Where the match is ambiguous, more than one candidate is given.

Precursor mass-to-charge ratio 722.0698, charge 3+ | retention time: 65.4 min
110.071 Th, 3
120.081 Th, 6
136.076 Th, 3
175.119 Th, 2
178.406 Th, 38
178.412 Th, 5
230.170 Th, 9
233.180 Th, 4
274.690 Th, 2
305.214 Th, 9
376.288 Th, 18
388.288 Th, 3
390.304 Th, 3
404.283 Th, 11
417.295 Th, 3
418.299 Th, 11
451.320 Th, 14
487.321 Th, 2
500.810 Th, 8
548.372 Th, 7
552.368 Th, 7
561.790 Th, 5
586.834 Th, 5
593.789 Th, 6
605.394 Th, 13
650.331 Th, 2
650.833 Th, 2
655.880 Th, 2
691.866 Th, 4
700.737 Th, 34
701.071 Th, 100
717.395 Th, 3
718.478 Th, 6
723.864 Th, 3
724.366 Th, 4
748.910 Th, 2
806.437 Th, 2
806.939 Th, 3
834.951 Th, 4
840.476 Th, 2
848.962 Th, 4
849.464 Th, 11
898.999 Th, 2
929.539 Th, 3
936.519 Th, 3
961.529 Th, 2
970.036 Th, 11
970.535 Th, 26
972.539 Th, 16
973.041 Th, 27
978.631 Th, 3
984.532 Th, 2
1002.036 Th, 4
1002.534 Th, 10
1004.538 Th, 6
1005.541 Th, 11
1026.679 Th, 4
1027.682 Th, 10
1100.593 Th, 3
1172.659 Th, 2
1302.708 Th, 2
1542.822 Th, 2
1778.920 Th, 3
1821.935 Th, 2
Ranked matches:
  [+304.2071]-VM[+15.9949]AGALEGDIFIGPK[+304.2071] with a sodium ion in place of a proton (+21.982 Da); the site is not settled | tentative
  [+304.2071]-VM[+15.9949]AGALEGDLFIGPK[+304.2071], carrying a sodium ion in place of a proton (+21.982 Da) at an undetermined site | doubtful
I/L variants: identical fragment masses.
Neutral mass: 2163.188 Da
Labelled peaks (first sequence):
120.081	imm. F
274.690	y2^2
305.214	tag ion
376.288	a1
404.283	b1
451.320	y1
487.321	b2-CH4SO
548.372	y2
586.834	y8^2
605.394	y3
700.737	p-CH4SO^3
718.478	y4
978.631	y6
1172.659	y8

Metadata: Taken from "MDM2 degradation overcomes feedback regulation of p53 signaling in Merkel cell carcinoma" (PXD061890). Species of origin: Homo sapiens. The sample was digested using trypsin. Which instrument and fragmentation? Orbitrap Fusion Lumos and HCD.